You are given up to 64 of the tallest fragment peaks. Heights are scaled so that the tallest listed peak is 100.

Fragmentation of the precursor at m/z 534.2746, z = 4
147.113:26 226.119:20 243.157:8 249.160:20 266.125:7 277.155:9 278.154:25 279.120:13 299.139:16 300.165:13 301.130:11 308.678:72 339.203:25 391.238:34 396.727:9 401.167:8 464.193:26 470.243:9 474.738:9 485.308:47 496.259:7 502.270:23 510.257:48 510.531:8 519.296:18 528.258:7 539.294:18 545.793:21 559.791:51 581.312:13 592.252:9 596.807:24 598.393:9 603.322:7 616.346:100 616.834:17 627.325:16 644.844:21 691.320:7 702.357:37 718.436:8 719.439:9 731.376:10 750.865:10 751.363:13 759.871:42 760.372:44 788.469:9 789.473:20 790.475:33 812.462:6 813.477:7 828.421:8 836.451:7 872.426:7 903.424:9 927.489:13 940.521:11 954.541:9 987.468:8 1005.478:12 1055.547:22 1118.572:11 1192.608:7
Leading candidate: YYHQVTRAVLGDDPQLMK - confident
Molecular formula: C95H148N26O28S | Theoretical neutral mass: 2133.0677 Da | Precursor mass error: +0.7 ppm | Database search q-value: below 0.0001 | Source protein: TAF6-like RNA polymerase II p300/CBP-associated factor-associated factor 65 kDa subunit 6L (TAF6L, Q9Y6J9) | Residues: 160-177 | Species: Homo sapiens | Order taken from the database: T6-R7
Peak assignments: 147.113: y1; 226.119: PQ internal; 266.125: HQ internal; 278.154: y2; 299.139: a2; 300.165: y5-NH3²⁺; 301.130: YH internal; 308.678: y5²⁺; 339.203: PQL internal; 391.238: y3; 401.167: LGDD internal; 464.193: b3; 470.243: PQLM internal; 474.738: b7²⁺; 502.270: y4-NH3; 510.257: b8²⁺; 519.296: y4; 559.791: b9²⁺; 592.252: b4; 603.322: y16³⁺; 616.346: y5; 644.844: b11²⁺; 691.320: b5; 702.357: b12²⁺; 731.376: y6; 750.865: b13-H2O²⁺; 751.363: b13-NH3²⁺; 759.871: b13²⁺; 760.372: b13²⁺ iso1; 872.426: b15²⁺; 903.424: y8; 1118.572: b9
Probably mixed in: YNHLVYSQIPAAVK/3 at m/z 534.96, with 485.308: y5; 528.258: b4; 598.393: y6; 627.325: b5; 813.477: y8; 1005.478: b8

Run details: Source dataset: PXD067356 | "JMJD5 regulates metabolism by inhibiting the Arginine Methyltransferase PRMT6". The study covers Homo sapiens and Mus musculus. Sample details: genotype: JMJD5 wild type. The proteins underwent trypsin digestion. MS instrument: Orbitrap Fusion Lumos | fragmentation: HCD.